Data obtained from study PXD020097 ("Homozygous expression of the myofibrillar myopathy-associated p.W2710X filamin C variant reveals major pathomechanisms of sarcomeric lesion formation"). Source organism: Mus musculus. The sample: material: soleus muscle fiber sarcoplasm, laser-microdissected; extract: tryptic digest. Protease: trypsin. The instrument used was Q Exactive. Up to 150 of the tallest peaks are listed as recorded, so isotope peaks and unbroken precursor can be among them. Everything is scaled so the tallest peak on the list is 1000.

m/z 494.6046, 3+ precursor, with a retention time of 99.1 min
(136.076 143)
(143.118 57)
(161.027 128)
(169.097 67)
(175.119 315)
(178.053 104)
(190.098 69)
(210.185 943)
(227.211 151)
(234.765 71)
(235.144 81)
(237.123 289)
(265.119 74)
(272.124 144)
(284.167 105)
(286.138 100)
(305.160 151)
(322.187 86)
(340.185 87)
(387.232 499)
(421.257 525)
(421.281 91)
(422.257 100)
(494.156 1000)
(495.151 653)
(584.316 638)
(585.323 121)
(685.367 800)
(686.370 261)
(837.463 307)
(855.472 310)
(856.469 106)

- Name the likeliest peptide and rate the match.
  VDGLLEGLTYVFR
ID confidence: very strong, 99%

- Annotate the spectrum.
  y5: 685.37
y4: 584.32
y3: 421.26
y1: 175.12
y7: 855.47
y7-H2O: 837.46
int TY-CO: 237.12
y5 M+1: 686.37
y2-NH3: 305.16
b3: 272.12
Imm-Y: 136.08
y4 M+1: 585.32
y7 M+1: 856.47
y3 M+1: 422.26
int DGL: 286.14
y2: 322.19
int TY: 265.12

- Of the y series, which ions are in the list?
  y1, y2, y3, y4, y5 and y7.